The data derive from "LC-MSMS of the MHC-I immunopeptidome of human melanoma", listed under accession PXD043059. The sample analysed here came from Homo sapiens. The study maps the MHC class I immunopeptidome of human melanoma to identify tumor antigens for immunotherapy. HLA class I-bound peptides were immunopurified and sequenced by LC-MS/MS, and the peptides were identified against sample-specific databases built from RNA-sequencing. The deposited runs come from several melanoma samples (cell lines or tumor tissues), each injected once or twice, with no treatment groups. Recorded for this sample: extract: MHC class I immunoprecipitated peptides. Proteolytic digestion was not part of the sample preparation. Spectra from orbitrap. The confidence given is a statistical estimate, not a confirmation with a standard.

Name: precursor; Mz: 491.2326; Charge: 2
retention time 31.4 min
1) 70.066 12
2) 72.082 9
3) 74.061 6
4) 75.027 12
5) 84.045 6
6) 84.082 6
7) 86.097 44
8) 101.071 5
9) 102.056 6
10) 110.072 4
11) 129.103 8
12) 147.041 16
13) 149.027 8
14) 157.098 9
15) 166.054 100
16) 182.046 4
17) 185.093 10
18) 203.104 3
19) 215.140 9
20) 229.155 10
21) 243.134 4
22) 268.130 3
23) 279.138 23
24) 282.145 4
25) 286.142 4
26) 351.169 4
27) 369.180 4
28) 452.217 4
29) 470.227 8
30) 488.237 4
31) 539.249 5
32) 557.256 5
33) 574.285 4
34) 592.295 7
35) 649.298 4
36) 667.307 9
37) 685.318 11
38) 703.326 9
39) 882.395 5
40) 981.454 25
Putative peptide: SPTTTSQIM(ox) (0.99)
Formula: C39H68N10O17S
Explained intensity: 71%
Bond coverage: 5 of 8
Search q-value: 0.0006
Species: Homo sapiens
Order not shown by the fragments: S1-P2, S6-Q7
Ion assignments: [(166.054, "y1"), (86.097, "immonium L/I"), (981.454, "precursor"), (279.138, "y2"), (70.066, "immonium P"), (685.318, "b7-H2O"), (185.093, "b2"), (215.140, "y2-CH4SO"), (703.326, "b7"), (157.098, "a2"), (470.227, "b5-H2O"), (74.061, "immonium T"), (84.045, "immonium Q-NH3"), (102.056, "y1-CH4SO"), (101.071, "immonium Q"), (557.256, "b6-H2O"), (369.180, "b4-H2O"), (488.237, "b5"), (286.142, "b3"), (268.130, "b3-H2O"), (203.104, "internal-TT")]